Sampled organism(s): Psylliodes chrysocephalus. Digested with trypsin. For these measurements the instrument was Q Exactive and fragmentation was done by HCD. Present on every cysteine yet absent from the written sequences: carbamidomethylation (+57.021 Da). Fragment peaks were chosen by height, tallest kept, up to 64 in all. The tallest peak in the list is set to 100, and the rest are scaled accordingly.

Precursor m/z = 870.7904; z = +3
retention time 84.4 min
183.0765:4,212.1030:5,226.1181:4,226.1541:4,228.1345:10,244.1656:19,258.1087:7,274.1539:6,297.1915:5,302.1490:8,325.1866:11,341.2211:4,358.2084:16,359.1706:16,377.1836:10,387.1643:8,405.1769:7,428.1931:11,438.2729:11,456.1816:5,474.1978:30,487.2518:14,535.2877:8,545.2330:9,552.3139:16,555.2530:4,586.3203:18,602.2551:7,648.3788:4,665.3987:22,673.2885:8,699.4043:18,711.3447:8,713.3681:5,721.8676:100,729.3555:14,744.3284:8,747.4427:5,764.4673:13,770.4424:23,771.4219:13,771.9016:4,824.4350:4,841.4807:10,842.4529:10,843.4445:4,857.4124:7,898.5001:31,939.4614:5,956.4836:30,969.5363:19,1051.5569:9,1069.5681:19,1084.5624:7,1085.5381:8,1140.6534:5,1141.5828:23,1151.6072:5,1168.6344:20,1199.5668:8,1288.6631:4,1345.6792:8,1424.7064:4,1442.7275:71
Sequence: EAGFPAGVLNIVPGFGDAGAALVENPK (0.99)
Precursor error: +0.2 ppm | Share of listed intensity explained: 80% | From protein: Aldehyde dehydrogenase domain-containing protein (PSYICH_LOCUS13986, A0A9P0GKG8) | Species: Psylliodes chrysocephalus
Peak annotations: 244.1656 (y2), 358.2084 (y3), 487.2518 (y4), 586.3203 (y5), 699.4043 (y6), 770.4424 (y7), 841.4807 (y8), 898.5001 (y9), 969.5363 (y10), 1084.5624 (y11), 1141.5828 (y12), 1288.6631 (y13), 1345.6792 (y14), 1442.7275 (y15), 721.8676 (y15^2+), 258.1087 (b3), 405.1769 (b4), 729.3555 (b8), 956.4836 (b10), 1069.5681 (b11), 1168.6344 (b12), 226.1541 (y2-H2O), 1424.7064 (y15-H2O), 183.0765 (b2-H2O), 387.1643 (b4-H2O), 555.2530 (b6-H2O), 711.3447 (b8-H2O), 824.4350 (b9-H2O), 939.4614 (b10-NH3), 1051.5569 (b11-H2O), 1151.6072 (b12-NH3), 377.1836 (a4), 212.1030 (NP internal), 226.1181 (PAG internal), 228.1345 (LN internal), 302.1490 (GFP internal), 325.1866 (PAGV internal), 341.2211 (LNI internal), 359.1706 (PGFG internal), 438.2729 (PAGVL internal), 474.1978 (PGFGD internal), 545.2330 (PGFGDA internal), 552.3139 (PAGVLN internal)